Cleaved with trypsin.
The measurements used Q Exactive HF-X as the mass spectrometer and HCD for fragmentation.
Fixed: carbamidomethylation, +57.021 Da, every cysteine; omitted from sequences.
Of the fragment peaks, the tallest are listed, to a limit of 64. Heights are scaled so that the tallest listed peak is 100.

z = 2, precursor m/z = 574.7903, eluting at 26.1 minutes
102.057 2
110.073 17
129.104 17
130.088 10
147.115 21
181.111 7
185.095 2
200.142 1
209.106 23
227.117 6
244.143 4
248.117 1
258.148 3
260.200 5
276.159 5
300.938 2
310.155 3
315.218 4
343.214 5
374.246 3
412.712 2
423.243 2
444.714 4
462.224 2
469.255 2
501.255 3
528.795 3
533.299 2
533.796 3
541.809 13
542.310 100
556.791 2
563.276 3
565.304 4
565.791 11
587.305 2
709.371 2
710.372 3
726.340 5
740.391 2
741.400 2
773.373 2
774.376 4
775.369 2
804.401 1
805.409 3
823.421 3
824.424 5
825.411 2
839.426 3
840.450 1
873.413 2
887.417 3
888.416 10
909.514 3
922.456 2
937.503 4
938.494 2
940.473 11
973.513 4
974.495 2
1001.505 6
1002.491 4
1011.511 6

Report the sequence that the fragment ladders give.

Charge 2+ and m/z 574.7903 put the neutral mass of the precursor at 1147.566 Da.

y ladder (C-terminus first), start = water + proton (19.018):
y1 147.115: +128.097 = K
y2 276.159: +129.044 = E
y? 462.224: +186.065 = a gap that may be W, or A + D, or E + G (this step gives no order)
y? 563.276: +101.052 = T
y? 726.340: +163.064 = Y
y? 839.426: +113.086 = L/I
y? 940.473: +101.047 = T
y? 1011.511: +71.038 = A
Whole peptide (MH+) minus the last y ion: 137.06 = H

b series, N-terminal residue first, counted from a proton (1.007):
b2 209.106: +208.099 = a gap that may be A + H (this step gives no order)
b3 310.155: +101.049 = T
b4 423.243: +113.088 = L/I
b? 873.413: +450.170 = a gap, not read here
From the last b ion up to MH+ less water: 257.15 = a gap that may be E + K, or R + T (this step gives no order)

So far the sequence reads HATLYT[gap 186.065]EK, with masses in place of the unread parts. L stands for leucine or isoleucine, which have the same mass.

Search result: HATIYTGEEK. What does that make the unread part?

186.065 = GE (calculated 186.064)
Calculated mass 1147.551 Da; observed 1147.566 Da.

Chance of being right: 0.99
Fragment annotation:
102.057 imm(E)
110.073 imm(H)
129.104 y(1)-18
130.088 y(1)-17
147.115 y(1)
181.111 a(2)
209.106 b(2)
258.148 y(2)-18
276.159 y(2)
310.155 b(3)
423.243 b(4)
462.224 y(4)
563.276 y(5)
565.791 prec-18(2+)
726.340 y(6)
839.426 y(7)
873.413 b(8)
922.456 y(8)-18
940.473 y(8)
1011.511 y(9)
Likely also present: SRVPM[Oxidation]GENLK (2+), giving b(2) 244.143, y(2) 260.200, b(3) 343.214, y(3) 374.246, b(5) 587.305, b(7) 773.373, y(7) 804.401, b(8) 887.417